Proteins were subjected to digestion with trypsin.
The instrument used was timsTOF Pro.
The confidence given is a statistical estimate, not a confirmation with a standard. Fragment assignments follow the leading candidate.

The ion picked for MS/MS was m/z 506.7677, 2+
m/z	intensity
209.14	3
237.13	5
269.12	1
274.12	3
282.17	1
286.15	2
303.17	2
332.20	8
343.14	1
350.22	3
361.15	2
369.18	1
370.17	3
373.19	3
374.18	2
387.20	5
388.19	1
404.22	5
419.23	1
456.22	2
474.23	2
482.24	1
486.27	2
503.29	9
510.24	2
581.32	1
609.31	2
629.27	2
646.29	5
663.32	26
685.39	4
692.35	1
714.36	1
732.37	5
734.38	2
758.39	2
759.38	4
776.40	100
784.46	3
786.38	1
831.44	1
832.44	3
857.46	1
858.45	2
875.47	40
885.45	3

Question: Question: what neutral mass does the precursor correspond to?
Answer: (m/z − 1.00728) × 2 = 1011.521 Da.

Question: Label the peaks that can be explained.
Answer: [(303.17, "y2 +QR"), (404.22, "y3 +T"), (503.29, "y4 +V"), (663.32, "y5 +C(+57.02)"), (776.40, "y6 +L"), (875.47, "y7 +V"), (237.13, "b2 +HV"), (350.22, "b3 +L"), (510.24, "b4 +C(+57.02)"), (609.31, "b5 +V"), (286.15, "y2-NH3"), (387.20, "y3-NH3"), (486.27, "y4-NH3"), (646.29, "y5-NH3"), (758.39, "y6-H2O"), (759.38, "y6-NH3"), (857.46, "y7-H2O"), (858.45, "y7-NH3"), (332.20, "b3-H2O"), (692.35, "b6-H2O"), (209.14, "a2"), (581.32, "a5"), (274.12, "internal-LC(+57.02)"), (343.14, "internal-C(+57.02)VT-H2O"), (361.15, "internal-C(+57.02)VT"), (373.19, "internal-VLC(+57.02)"), (474.23, "internal-LC(+57.02)VT")]

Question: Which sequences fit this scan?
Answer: HVLC(+57.02)VTQR
Posterior probability: 99%

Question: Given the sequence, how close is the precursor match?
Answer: We calculate m/z 506.7715, so the error is -7.4 ppm.

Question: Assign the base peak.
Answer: The ion y6 gives the peak at m/z 776.40; it corresponds to the last 6 residues (LCVTQR), charge 1+.

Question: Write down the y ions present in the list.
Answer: y2, y3, y4, y5, y6 and y7.

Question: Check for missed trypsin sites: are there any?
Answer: None present.